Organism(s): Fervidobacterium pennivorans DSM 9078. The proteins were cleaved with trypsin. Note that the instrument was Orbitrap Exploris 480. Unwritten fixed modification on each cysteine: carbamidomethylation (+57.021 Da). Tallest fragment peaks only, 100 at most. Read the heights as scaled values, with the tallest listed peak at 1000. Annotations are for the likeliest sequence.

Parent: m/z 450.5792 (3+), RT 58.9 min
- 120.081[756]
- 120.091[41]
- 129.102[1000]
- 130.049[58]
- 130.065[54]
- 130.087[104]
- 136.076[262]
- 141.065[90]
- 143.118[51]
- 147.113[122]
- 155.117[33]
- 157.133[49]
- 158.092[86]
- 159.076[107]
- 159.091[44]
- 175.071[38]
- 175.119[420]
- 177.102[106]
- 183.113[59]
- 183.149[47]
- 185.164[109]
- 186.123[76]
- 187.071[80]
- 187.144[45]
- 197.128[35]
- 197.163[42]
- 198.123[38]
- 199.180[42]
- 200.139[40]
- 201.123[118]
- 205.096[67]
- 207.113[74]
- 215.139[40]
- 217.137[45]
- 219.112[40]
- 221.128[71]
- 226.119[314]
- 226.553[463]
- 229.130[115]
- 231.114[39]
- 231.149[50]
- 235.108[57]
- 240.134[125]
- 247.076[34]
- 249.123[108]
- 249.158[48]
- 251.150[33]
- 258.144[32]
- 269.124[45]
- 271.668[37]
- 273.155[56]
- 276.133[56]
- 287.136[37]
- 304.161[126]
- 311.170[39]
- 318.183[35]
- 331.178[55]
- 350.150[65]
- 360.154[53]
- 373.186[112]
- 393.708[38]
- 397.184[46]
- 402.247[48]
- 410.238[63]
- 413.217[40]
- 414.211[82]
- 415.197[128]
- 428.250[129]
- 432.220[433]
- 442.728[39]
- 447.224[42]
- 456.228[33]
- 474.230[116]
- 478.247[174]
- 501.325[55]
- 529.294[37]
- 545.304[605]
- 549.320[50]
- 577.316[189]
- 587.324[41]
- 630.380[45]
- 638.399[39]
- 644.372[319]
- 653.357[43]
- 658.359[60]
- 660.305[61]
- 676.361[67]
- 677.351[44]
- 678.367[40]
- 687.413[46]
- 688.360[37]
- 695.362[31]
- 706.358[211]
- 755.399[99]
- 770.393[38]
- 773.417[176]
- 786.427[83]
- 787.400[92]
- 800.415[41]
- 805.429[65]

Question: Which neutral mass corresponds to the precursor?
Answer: 1348.716 Da, the result of (m/z minus 1.00728) times 3.

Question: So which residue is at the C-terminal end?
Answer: Arginine, R.

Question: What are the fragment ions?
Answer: F immonium 120.081, y1-NH3 158.092, y1 175.119, b4-NH3++ 231.114, y4++ 273.155, y2-NH3 287.136, y2 304.161, AFV internal 318.183, b3 331.178, MAF internal 350.150, y3-H2O 414.211, y3-NH3 415.197, y3 432.220, AFVE internal 447.224, b4 478.247, y4 545.304, a5 549.320, b5 577.316, y5 644.372, a6 678.367, b6 706.358, y6-H2O 755.399, y6 773.417, b7 805.429

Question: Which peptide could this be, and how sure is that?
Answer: KMAFVEVLQER
Match probability: 99%
Other contenders: none

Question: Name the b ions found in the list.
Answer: b3, b4, b5, b6 and b7.